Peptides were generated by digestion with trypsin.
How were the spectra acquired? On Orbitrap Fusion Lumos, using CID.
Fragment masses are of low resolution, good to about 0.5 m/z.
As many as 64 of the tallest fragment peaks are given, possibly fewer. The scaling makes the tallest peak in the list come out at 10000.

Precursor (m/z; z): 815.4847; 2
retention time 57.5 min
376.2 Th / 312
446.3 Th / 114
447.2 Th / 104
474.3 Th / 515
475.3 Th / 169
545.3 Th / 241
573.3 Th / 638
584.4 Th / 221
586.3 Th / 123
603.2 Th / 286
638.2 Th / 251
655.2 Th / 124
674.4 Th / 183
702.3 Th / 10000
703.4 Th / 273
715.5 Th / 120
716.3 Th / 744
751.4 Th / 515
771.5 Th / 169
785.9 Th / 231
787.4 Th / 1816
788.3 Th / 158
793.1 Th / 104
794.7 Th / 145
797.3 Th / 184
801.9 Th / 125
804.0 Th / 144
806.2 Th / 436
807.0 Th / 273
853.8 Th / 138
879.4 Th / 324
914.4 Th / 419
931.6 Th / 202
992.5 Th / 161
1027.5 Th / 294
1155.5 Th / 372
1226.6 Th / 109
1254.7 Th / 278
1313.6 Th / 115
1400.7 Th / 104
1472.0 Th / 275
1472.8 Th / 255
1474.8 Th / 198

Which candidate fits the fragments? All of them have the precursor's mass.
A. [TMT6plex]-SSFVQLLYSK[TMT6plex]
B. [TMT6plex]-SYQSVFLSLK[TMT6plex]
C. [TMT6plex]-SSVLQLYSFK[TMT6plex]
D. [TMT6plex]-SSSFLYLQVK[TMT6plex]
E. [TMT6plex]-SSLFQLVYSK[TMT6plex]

Answer: D ([TMT6plex]-SSSFLYLQVK[TMT6plex]). Matched b and y fragment ions: 4 for A, 4 for B, 4 for C, 14 for D and 4 for E.

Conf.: 99%
What each peak is: 603.2 (y3), 638.2 (b4), 716.3 (y4), 751.4 (b5), 879.4 (y5), 914.4 (b6), 1027.5 (b7), 1155.5 (b8), 1254.7 (b9)